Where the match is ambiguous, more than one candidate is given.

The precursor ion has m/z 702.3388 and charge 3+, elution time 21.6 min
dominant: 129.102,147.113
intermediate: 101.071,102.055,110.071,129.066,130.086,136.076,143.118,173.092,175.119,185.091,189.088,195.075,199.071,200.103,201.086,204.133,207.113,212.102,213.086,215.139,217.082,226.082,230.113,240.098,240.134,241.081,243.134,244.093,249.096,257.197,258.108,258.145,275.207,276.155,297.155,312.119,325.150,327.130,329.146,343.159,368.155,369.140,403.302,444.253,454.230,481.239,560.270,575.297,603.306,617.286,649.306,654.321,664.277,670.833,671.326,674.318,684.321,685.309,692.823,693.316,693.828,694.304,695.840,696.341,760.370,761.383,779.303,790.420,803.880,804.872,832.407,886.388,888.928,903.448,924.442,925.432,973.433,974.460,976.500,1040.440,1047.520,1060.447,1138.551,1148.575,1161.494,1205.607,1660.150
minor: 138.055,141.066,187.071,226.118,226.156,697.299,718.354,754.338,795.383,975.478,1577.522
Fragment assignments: y(1) at 147.113; y(2) at 275.207; y(3) at 403.302; y(6) at 790.420; y(8) at 976.500; y(9) at 1047.520; y(10) at 1148.575; y(11) at 1205.607; y(11)++ at 603.306; y(13)++ at 695.840; y(14)++ at 760.370; y(15)++ at 803.880; y(17)++ at 888.928; y(18)++ at 924.442; b(2) at 258.108; b(3) at 329.146; y(1)-H2O at 129.102; y(1)-NH3 at 130.086; y(2)-H2O at 257.197; y(15)-NH3++ at 795.383; b(2)-H2O at 240.098; b(2)-NH3 at 241.081; b(3)-NH3 at 312.119; b(4)-H2O at 368.155; b(4)-NH3 at 369.140; b(5)-H2O at 481.239; b(8)-H2O at 754.338; a(1) at 101.071; a(2) at 230.113; parent-H2O+++ at 696.341; GIS-H2O internal at 240.134; GIS internal at 258.145; imm(E) at 102.055
What it could be:
1) QEAGISEGQGTAGEEEEKKK: near certain, 99%
Modified residues: none; Chemical formula: C85H141N25O37; Calculated monoisotopic mass: 2103.9920 Da; Share of listed intensity explained: 41%; Cleavages seen: 13 of 19; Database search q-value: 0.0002; Observed mass: 2103.995 Da

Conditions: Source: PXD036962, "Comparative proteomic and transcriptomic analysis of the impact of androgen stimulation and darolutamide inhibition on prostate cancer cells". The sample was obtained from Homo sapiens. Sample conditions: strain: VCaP; material: prostate cancer cell line. Digest: trypsin. Setup: Q Exactive Plus, HCD.